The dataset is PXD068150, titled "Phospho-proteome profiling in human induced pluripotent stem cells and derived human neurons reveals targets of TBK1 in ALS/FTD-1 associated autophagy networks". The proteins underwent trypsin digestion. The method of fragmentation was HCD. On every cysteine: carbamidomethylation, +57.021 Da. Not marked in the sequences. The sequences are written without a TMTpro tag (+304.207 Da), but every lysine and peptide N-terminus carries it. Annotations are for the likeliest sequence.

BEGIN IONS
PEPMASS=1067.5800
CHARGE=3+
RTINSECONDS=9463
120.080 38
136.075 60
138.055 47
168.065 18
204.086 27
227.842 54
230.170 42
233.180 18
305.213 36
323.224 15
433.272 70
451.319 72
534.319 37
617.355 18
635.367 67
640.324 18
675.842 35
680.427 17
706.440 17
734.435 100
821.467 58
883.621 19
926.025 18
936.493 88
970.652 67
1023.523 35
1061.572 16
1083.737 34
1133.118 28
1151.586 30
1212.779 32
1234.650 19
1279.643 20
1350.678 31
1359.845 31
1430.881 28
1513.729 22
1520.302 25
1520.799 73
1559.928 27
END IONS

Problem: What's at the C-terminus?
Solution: Lysine [K].

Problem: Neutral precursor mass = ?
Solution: 3199.718 Da. Working: subtract the proton mass 1.00728 from the m/z, then multiply by 3.

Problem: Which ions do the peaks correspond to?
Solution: 451.32: y1 +K; 883.62: y2 +K; 970.65: y3 +S; 1083.74: y4 +I; 1212.78: y5 +E; 1359.85: y6 +F; 680.43: y6 2+; 1430.88: y7 +A; 1559.93: y8 +E; 926.03: y10 2+ +YQ; 1133.12: y14 2+; 433.27: b1 +Q; 534.32: b2 +T; 635.37: b3 +T; 734.44: b4 +V; 821.47: b5 +S; 936.49: b6 +N(+0.98); 1023.52: b7 +S; 1151.59: b8 +Q; 1279.64: b9 +Q; 1350.68: b10 +A; 1513.73: b11 +Y; 617.36: b3-H2O; 706.44: a4; 1061.57: prec-H2O 3+; 120.08: Imm-F; 136.08: Imm-Y; 305.21: tag ion

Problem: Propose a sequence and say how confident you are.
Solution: {"QTTVSN(+0.98)SQQAYQEAFEISKK": 0.99}

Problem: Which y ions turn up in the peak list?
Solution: y1, y2, y3, y4, y5, y6, y7, y8, y10 and y14.

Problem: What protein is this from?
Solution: 14-3-3 protein beta/alpha (YWHAB, P31946), residues 141 to 160.

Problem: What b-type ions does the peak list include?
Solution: b1, b2, b3, b4, b5, b6, b7, b8, b9, b10 and b11.

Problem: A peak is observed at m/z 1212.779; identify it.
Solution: It is y5 at m/z 1212.779: the last 5 residues (EISKK), charge 1+.